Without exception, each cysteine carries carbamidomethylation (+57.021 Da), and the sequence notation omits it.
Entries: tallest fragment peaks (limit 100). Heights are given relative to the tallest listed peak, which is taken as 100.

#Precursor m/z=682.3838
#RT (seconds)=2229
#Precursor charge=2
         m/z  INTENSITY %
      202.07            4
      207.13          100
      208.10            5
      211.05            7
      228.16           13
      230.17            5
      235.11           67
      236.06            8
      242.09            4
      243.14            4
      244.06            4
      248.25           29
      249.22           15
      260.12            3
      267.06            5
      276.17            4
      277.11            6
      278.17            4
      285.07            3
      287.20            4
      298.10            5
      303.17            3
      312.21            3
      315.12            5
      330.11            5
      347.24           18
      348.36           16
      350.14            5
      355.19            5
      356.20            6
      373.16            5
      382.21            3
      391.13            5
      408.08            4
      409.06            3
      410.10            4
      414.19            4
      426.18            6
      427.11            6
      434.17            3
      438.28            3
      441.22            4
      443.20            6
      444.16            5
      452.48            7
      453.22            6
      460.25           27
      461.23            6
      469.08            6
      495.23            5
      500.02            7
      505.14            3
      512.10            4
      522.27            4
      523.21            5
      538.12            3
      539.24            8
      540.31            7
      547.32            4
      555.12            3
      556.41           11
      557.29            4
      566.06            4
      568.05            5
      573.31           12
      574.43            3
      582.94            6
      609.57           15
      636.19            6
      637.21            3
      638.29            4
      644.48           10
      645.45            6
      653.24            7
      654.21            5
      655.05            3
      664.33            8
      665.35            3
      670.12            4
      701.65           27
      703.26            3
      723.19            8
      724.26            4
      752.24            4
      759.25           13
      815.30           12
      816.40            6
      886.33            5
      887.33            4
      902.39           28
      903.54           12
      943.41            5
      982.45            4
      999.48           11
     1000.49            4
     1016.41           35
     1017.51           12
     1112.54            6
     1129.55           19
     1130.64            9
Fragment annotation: {"207.13": "a2", "230.17": "y2-H2O", "235.11": "b2", "248.25": "y2", "347.24": "y3", "434.17": "a4", "460.25": "y4", "461.23": "y4+i", "556.41": "y5-NH3 or y11-H2O(2+)", "573.31": "y5", "574.43": "y5+i", "644.48": "y6", "701.65": "y7", "703.26": "b7-NH3", "815.30": "y8", "816.40": "y8+i", "886.33": "b9-H2O", "902.39": "y9", "903.54": "y9+i", "999.48": "b10-H2O or y10-NH3", "1016.41": "y10", "1129.55": "y11", "1130.64": "y11+i"}
Ranked matches:
1. AYLNSNGAILVTK | very high, 99%
Chemical formula: C61H102N16O19
Monoisotopic mass: 1362.7507 Da
Error: +1.7 ppm
Intensity explained: 52%
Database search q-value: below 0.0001
Protein match: Uncharacterized protein YrpD (yrpD, O05411)
Protein's organism: Bacillus subtilis
Measured neutral mass: 1362.753 Da

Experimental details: The specimen is from Bacillus subtilis subsp. subtilis NCIB 3610 = ATCC 6051 = DSM 10. The sample: strain: NCIB 3610; material: pellicle biofilm cells; time: 32 h. Proteolysis: trypsin. Fragment ions were generated by HCD. The fragment scans are low resolution (about ±0.5 m/z).